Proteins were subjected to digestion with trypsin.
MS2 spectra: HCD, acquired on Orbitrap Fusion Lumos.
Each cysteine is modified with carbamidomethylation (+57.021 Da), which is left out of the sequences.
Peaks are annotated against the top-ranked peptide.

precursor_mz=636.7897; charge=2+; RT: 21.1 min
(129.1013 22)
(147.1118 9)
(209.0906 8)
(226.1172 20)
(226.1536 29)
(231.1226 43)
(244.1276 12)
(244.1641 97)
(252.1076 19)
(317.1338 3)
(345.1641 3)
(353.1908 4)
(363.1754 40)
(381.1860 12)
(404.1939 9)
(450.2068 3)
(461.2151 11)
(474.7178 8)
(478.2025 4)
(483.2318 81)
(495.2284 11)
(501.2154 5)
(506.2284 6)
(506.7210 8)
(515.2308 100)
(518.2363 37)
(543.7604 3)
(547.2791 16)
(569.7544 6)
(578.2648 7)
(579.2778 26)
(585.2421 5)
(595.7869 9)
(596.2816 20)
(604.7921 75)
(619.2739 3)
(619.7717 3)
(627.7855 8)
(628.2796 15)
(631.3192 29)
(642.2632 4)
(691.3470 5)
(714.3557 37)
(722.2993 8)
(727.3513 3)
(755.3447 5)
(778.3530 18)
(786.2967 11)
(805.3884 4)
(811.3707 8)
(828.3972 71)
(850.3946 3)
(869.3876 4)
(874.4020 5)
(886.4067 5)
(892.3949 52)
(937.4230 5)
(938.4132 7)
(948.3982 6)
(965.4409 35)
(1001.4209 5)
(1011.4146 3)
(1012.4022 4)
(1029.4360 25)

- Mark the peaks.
  147.1118 y1 +K | 244.1641 y2 +P | 404.1939 y3 +C | 461.2151 y4 +G | 518.2363 y5 +G | 631.3192 y6 +L | 778.3530 y7 +M(ox) | 892.3949 y8 +N | 515.2308 y9++ +H | 579.2778 y10++ +K | 244.1276 b2 +DK | 381.1860 b3 +H | 495.2284 b4 +N | 642.2632 b5 +M(ox) | 755.3447 b6 +L | 869.3876 b8 +GG | 129.1013 y1-H2O | 226.1536 y2-H2O | 714.3557 y7-CH4SO | 828.3972 y8-CH4SO | 483.2318 y9-CH4SO++ | 506.7210 y9-NH3++ | 547.2791 y10-CH4SO++ | 226.1172 b2-H2O | 363.1754 b3-H2O | 478.2025 b4-NH3 | 578.2648 b5-CH4SO | 691.3470 b6-CH4SO | 805.3884 b8-CH4SO | 1011.4146 b9-H2O | 353.1908 a3 | 727.3513 a6 | 604.7921 precursor-CH4SO++ | 627.7855 precursor-H2O++ | 628.2796 precursor-NH3++ | 252.1076 int. HN

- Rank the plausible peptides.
  DKHNM(ox)LGGCPK
Confidence: 99%

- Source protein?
  Glutathione S-transferase class-mu 26 kDa isozyme (P08515, Schistosoma japonicum), residues 77 to 87.

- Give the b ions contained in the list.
  b2, b3, b4, b5, b6 and b8.